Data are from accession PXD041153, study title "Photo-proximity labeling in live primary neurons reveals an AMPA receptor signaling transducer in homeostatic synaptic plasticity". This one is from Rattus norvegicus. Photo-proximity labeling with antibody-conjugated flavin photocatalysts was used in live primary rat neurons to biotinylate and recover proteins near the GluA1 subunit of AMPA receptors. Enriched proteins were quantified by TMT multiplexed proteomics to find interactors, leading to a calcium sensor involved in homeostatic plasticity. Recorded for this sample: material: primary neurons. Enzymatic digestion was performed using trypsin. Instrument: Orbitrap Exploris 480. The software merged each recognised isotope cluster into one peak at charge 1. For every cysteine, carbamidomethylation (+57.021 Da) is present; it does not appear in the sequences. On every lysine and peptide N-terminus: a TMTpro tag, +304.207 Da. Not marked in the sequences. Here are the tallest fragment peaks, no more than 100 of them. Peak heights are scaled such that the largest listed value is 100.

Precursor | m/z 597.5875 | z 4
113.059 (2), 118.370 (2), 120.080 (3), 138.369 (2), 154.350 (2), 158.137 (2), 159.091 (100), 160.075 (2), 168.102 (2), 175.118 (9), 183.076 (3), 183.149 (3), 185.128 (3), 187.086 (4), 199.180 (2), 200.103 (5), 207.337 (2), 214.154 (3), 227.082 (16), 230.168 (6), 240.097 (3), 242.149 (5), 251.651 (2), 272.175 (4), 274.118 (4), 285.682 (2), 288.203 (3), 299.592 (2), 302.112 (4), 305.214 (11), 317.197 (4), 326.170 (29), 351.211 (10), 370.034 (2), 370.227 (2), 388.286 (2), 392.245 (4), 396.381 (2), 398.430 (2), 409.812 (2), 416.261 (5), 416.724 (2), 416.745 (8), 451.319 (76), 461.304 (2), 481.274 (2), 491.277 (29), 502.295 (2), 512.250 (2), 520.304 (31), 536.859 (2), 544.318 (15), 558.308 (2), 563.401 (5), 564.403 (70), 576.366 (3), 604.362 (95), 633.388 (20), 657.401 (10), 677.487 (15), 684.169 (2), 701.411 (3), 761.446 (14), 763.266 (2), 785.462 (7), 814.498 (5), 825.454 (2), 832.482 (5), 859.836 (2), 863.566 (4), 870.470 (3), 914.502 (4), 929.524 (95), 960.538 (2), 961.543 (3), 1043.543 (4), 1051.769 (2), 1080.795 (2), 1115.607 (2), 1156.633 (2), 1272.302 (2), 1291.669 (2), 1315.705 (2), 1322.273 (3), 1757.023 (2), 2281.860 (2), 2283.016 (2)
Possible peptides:
1. SQIQAQISALEEQLQQIR | 0.99
Modified residues: only the fixed ones; Bonds covered: 15 of 17; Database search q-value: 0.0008; Protein match: Keratin, type I cytoskeletal 10 (KRT10, P13645); Residues: 405-422; Protein's organism: Homo sapiens; Precursor neutral mass: 2386.321 Da
Fragment annotation: 175.118 [y1] | 288.203 [y2] | 305.214 [tag ion] | 392.245 [b1] | 416.261 [y3] | 502.295 [b2-H2O] | 520.304 [b2] | 544.318 [y4] | 633.388 [b3] | 657.401 [y5] | 761.446 [b4] | 785.462 [y6] | 832.482 [b5] | 914.502 [y7] | 960.538 [b6] | 961.543 [b6 M+1] | 1043.543 [y8] | 1156.633 [y9]